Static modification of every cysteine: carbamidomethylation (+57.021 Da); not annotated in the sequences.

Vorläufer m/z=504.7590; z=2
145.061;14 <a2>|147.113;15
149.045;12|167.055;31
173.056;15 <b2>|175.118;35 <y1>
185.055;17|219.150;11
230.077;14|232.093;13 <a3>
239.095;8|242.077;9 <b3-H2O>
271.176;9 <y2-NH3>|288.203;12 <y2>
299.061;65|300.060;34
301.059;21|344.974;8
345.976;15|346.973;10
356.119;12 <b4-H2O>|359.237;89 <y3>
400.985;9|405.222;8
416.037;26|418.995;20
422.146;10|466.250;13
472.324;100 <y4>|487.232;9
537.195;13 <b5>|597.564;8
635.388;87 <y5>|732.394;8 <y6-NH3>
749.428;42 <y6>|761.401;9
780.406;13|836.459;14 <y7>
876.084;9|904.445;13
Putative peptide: DGSNYIALR
Estimated confidence: confident
Modifications: none; Monoisotopic mass: 1007.5036 Da; Error: -0.2 ppm; Share of listed intensity explained: 53%; Bonds covered: 7 of 8; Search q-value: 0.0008; Species: Arabidopsis thaliana

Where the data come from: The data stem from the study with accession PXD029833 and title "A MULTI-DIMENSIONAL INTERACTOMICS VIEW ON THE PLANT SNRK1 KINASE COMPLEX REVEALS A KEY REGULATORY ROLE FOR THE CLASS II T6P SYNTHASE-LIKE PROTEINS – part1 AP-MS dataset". In terms of species, the sample is from Arabidopsis thaliana. GSrhino tag affinity purification on IgG magnetic beads from total protein extracts (some with DSP cross-linking or digitonin, or TAP), on-bead or in-solution Trypsin/Lys-C digestion, label-free LC-MS/MS on LTQ Orbitrap Velos or Q Exactive. Enzyme: trypsin.